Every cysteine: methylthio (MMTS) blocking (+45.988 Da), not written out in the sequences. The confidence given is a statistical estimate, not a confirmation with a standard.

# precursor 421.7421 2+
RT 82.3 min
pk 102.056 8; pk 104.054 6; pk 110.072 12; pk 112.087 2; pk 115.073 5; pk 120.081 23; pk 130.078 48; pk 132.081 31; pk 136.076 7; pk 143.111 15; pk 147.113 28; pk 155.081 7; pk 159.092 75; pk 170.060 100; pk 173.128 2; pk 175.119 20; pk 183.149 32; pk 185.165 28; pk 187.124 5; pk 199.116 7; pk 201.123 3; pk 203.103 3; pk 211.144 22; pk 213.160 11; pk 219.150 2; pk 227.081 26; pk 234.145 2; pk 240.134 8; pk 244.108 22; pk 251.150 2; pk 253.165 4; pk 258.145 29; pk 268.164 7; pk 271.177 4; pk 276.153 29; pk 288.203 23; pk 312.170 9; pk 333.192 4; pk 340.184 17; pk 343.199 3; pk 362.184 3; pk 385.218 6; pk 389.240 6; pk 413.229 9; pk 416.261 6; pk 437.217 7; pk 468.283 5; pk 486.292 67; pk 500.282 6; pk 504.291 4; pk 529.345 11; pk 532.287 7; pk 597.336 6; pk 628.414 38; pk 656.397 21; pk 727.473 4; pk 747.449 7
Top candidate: WGIPIEK
Assignment confidence: confident, 99%
Mods: none | Formula: C41H63N9O10 | Explained intensity: 36% | Bonds covered: 6 of 6 | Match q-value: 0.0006 | Order not shown by the fragments: none
Marked peaks:
mz,ion
159.092,Imm-W
486.292,y4
258.145,y2-H2O
276.153,y2
147.113,y1
244.108,b2
656.397,y6
340.184,PIE internal
413.229,precursor-NH3^2
102.056,Imm-E
268.164,GIP internal
389.240,y3
468.283,y4-H2O

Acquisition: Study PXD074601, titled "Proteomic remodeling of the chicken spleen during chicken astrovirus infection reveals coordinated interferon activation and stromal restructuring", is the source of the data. Organism of origin: Gallus gallus. Conditions of this sample: strain: specific-pathogen-free White Leghorn; material: spleen; time: 4 days post-infection. The enzyme used for digestion was trypsin. The data come from Q Exactive.